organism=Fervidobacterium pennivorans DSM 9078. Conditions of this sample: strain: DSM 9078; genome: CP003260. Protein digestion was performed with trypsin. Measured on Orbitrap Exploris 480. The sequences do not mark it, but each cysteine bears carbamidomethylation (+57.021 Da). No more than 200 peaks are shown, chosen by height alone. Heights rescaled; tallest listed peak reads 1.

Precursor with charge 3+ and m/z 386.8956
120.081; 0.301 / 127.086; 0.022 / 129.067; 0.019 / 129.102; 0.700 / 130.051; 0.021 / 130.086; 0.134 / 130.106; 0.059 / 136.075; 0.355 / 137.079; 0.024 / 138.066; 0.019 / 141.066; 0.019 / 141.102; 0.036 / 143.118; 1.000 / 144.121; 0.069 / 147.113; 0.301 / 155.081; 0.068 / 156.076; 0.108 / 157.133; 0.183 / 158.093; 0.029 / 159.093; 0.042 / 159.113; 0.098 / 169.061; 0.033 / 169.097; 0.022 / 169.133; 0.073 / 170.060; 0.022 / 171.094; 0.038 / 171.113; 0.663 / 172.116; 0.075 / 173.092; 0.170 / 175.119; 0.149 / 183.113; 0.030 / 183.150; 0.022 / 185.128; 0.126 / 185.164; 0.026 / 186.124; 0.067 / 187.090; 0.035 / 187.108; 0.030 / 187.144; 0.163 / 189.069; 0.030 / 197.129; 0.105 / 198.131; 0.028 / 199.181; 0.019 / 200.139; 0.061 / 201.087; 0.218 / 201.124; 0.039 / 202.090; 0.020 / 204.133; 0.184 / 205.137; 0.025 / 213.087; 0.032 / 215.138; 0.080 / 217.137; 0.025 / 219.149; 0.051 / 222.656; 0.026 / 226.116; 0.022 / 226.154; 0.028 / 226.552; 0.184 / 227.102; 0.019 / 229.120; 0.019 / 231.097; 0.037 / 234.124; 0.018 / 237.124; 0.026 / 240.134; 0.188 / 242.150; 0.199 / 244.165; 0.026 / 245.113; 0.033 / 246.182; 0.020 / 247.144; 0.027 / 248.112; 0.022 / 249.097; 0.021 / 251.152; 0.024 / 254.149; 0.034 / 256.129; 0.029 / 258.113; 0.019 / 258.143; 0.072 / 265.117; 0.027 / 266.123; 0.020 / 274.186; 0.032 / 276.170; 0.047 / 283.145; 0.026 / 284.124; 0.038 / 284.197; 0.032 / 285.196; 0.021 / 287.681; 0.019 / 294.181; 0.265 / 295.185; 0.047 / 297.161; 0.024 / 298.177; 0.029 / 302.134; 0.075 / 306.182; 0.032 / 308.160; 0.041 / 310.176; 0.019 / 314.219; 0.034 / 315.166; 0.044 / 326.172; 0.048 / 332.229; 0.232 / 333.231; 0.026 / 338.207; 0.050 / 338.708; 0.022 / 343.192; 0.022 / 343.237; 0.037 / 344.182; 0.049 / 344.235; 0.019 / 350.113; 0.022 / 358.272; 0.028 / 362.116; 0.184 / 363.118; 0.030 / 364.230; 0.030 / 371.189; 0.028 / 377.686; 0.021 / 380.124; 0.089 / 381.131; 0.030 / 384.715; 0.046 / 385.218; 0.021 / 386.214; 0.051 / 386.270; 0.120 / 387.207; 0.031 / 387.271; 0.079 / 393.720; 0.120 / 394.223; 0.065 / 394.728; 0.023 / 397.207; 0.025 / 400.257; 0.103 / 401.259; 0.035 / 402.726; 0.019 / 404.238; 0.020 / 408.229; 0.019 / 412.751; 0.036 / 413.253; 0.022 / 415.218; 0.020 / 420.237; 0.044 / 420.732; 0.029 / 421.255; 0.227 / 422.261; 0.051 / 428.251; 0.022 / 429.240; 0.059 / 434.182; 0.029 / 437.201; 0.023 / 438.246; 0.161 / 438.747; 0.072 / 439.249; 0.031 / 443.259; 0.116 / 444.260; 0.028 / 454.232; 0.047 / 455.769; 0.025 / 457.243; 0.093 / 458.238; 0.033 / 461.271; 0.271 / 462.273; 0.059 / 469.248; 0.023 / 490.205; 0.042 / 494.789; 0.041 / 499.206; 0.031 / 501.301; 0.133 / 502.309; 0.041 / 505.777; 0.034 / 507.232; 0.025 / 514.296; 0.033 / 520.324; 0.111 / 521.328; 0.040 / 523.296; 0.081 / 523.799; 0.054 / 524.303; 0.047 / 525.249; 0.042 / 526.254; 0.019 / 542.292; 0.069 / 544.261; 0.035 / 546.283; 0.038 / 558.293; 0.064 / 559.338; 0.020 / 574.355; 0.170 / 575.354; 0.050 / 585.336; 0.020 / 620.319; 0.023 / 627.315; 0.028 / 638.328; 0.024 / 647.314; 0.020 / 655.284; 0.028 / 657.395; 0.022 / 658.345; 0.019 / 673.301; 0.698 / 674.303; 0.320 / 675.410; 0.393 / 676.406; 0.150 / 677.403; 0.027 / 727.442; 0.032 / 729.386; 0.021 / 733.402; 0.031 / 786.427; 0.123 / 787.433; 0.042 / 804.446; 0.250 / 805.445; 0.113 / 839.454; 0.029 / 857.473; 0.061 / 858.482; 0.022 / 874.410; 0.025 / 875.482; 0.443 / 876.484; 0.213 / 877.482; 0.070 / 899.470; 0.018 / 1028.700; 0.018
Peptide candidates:
1. LGLAETIEKGK | 99%
Mods: none
Error: -0.5 ppm
Matched intensity: 56%
Bond coverage: 10 of 10
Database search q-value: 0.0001
From protein: Maltose/maltodextrin transport system permease protein (Ferpe_0983, H9UC50)
Measured neutral mass: 1157.665 Da
Order not fixed by the main ion series: none
Assignments:
- 143.118: a2
- 129.102: y1-18
- 171.113: b2
- 875.482: y8
- 675.410: y6
- 147.113: y1
- 461.271: y4
- 804.446: y7
- 332.229: y3
- 201.087: internal-AE
- 876.484: y8 iso1
- 242.150: internal-GLA
- 240.134: internal-EK-18
- 204.133: y2
- 157.133: internal-LA-28
- 574.355: y5
- 173.092: internal-AE-28
- 187.144: internal-TI-28
- 438.246: y8^2+
- 130.086: y1-17
- 185.128: internal-LA
- 786.427: y7-18
- 393.720: y7-18^2+
- 443.259: y4-18
- 805.445: y7 iso1
- 197.129: internal-TI-18
- 523.296: y10^2+
- 215.138: internal-TI
- 172.116: b2 iso1
- 302.134: internal-AET
- 438.747: y8^2+ iso1
- 258.143: internal-EK
- 877.482: y8 iso2
- 144.121: a2 iso1
- 186.124: y2-18
- 394.223: y7-18^2+ iso1
- 857.473: y8-18
- 130.106: y1-18 iso1
- 429.240: y8-18^2+
- 462.273: y4 iso1
- 523.799: y10^2+ iso1
- 338.207: y6^2+
- 575.354: y5 iso1
- 344.182: internal-ETI
- 326.172: internal-ETI-18
- 524.303: y10^2+ iso2
- 315.166: internal-EKG
- 787.433: y7-18 iso1
- 494.789: y9^2+
- 284.124: internal-AET-18
- 231.097: internal-ET
- 314.219: y3-18
- 514.296: y10-18^2+
- 284.197: b3
- 213.087: internal-ET-18
- 439.249: y8^2+ iso2
- 187.108: y2-17
- 444.260: y4-18 iso1
- 198.131: internal-TI-18 iso1
- 333.231: y3 iso1
- 205.137: y2 iso1
- 394.728: y7-18^2+ iso2
- 428.251: internal-IEKG
- 657.395: y6-18
- 858.482: y8-18 iso1
- 338.708: y6^2+ iso1
- 415.218: internal-LAET
- 202.090: internal-AE iso1
- 287.681: y5^2+
- 402.726: y7^2+